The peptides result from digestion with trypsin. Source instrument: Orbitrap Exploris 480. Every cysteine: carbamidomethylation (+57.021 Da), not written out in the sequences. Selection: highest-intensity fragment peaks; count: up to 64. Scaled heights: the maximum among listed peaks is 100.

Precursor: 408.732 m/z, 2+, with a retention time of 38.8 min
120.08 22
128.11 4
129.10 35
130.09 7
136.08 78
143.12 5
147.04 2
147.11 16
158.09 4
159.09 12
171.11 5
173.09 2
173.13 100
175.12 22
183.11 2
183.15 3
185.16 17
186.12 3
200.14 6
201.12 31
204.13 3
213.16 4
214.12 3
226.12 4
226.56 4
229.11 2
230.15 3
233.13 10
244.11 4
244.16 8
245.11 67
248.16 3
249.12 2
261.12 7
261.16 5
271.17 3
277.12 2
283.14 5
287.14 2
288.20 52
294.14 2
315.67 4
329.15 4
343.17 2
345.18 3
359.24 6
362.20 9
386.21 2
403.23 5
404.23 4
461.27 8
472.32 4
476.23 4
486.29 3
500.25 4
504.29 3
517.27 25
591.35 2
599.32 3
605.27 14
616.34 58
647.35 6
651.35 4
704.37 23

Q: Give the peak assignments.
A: {"y1 +R": 175.12, "y2 +L": 288.20, "y3 +D": 403.23, "y4 +N": 517.27, "y5 +V": 616.34, "b2 +SL": 201.12, "y1-NH3": 158.09, "y2-NH3": 271.17, "y3-NH3": 386.21, "y4-NH3": 500.25, "y5-NH3": 599.32, "b2-H2O": 183.11, "a2": 173.13, "internal LV-CO": 185.16, "internal VN-CO": 186.12, "internal LV": 213.16, "internal VN": 214.12, "internal VND": 329.15}

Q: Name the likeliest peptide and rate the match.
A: SLVNDLR
Match probability: 99%

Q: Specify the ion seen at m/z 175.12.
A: mz=175.12; ion=y1; description=the last residue (R), charge 1+

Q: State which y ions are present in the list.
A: y1, y2, y3, y4 and y5.

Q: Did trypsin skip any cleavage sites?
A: None.

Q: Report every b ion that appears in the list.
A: b2.